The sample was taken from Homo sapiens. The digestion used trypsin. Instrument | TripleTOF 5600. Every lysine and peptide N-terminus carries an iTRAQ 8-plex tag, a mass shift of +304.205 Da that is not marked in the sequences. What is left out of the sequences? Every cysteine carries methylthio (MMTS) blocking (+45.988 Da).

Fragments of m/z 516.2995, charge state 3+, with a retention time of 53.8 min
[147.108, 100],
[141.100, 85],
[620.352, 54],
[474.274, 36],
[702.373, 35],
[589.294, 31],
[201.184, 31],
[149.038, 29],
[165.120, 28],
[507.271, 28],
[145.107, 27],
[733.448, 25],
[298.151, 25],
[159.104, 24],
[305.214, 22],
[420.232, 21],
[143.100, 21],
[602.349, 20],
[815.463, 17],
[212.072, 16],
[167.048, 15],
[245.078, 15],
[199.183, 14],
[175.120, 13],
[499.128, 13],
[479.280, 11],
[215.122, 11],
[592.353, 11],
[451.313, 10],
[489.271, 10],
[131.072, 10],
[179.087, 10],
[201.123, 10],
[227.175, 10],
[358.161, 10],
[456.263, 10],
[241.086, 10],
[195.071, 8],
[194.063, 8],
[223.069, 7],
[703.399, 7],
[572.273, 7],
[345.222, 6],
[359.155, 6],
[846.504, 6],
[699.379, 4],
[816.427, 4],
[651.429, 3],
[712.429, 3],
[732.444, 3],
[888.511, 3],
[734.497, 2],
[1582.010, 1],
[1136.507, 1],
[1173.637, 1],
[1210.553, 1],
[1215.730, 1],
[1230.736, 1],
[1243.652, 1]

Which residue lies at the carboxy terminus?
Arginine, written R.

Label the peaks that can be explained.
175.120 is y1+; 345.222 is y3+; 420.232 is b1+; 507.271 is b2+; 620.352 is b3+; 733.448 is b4+; 602.349 is b3-H2O+; 479.280 is a2+; 592.353 is a3+; 305.214 is tag ion

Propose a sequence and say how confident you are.
- DSLINLQNGIR (confidence 95%)

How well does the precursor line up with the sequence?
We calculate m/z 516.3000, so the error is -1.0 ppm.

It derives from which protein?
Protein Aster-B (GRAMD1B, Q3KR37), residues 712 to 722.